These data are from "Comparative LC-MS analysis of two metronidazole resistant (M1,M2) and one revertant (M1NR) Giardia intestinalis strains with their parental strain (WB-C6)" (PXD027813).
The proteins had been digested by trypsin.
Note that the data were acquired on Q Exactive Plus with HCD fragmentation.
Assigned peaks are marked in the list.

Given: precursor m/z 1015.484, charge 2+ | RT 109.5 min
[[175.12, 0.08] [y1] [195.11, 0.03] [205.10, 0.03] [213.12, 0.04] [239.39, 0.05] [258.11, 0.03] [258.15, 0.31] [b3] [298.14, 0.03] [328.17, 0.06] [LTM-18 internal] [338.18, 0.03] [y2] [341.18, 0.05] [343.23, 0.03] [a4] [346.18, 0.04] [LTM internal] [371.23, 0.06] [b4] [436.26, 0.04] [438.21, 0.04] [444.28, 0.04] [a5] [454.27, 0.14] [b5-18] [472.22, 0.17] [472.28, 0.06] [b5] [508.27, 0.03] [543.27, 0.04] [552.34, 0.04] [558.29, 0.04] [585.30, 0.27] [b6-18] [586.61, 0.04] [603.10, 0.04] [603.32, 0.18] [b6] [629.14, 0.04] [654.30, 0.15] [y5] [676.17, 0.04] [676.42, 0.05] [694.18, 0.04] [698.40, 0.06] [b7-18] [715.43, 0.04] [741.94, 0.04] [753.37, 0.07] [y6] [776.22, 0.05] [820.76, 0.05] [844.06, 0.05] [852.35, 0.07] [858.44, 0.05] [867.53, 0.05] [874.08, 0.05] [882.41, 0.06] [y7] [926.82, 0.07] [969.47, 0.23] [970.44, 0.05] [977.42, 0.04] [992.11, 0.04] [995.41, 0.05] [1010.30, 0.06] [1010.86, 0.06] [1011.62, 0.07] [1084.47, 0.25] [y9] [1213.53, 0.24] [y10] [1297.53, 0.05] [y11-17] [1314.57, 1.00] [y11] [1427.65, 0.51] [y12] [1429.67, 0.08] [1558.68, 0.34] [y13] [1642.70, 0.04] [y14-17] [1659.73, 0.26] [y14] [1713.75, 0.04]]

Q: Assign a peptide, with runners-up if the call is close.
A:
#1 SGLLTMITEDSEVMNAYR 99%

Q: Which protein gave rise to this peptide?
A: Phosphoglucomutase (GL50803_0017254, E2RU18, Giardia intestinalis), residues 212 to 229.

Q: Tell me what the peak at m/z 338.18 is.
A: m/z 338.18: y2, the last 2 residues (YR), charge 1+.